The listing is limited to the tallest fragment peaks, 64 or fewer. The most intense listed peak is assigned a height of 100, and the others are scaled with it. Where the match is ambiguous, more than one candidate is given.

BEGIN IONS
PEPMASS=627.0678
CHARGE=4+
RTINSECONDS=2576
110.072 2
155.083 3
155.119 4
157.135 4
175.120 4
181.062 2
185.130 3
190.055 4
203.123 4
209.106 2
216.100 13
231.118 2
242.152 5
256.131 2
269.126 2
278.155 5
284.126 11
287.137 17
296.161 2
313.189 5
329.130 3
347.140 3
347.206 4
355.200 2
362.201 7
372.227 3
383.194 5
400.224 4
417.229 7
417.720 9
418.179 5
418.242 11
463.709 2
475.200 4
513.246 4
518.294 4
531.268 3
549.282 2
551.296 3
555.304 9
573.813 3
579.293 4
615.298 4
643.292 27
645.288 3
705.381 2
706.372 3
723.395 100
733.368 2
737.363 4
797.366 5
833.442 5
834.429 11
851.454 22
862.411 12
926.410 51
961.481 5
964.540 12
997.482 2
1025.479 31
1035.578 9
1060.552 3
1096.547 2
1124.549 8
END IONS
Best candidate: [Acetyl]-M[Oxidation]ERPAPGEVVMSQAIQPAHATAR, 99%
Share of listed intensity explained: 95%
Organism: Homo sapiens
Measured neutral mass: 2504.242 Da
Order not shown by the fragments: E2-R3, P4-A5, P6-G7, M11-Q13, P17-A18, T21-A22
Assigned peaks: {"Imm-H": 110.072, "internal PG": 155.083, "internal AI-CO": 157.135, "y1": 175.120, "internal AI": 185.130, "b1": 190.055, "internal VM-CO": 203.123, "internal AH": 209.106, "internal SQ": 216.100, "internal VM": 231.118, "internal IQ": 242.152, "internal SQA-H2O": 269.126, "y5++": 278.155, "internal PGE": 284.126, "internal SQA": 287.137, "internal QAI": 313.189, "internal MSQ-H2O": 329.130, "internal MSQ": 347.140, "y3": 347.206, "y7++": 362.201, "internal PGEV": 383.194, "internal SQAI": 400.224, "y8-H2O++": 417.229, "y8-NH3++": 417.720, "internal MSQA": 418.179, "y4": 418.242, "b8++": 463.709, "b3": 475.200, "b9++": 513.246, "y10++": 518.294, "internal PAHATA": 549.282, "y5": 555.304, "y11-NH3++": 573.813, "b5-CH4SO": 579.293, "a5": 615.298, "b5": 643.292, "y7-H2O": 705.381, "y7-NH3": 706.372, "y7": 723.395, "b7-CH4SO": 733.368, "b7": 797.366, "y8-H2O": 833.442, "y8-NH3": 834.429, "y8": 851.454, "b8-CH4SO": 862.411, "b8": 926.410, "b9-CH4SO": 961.481, "y9": 964.540, "a9": 997.482, "b9": 1025.479, "y10": 1035.578, "b10-CH4SO": 1060.552, "a10": 1096.547, "b10": 1124.549}

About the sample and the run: The biological material was derived from Homo sapiens. The digest was prepared with trypsin. Fragmentation type: HCD.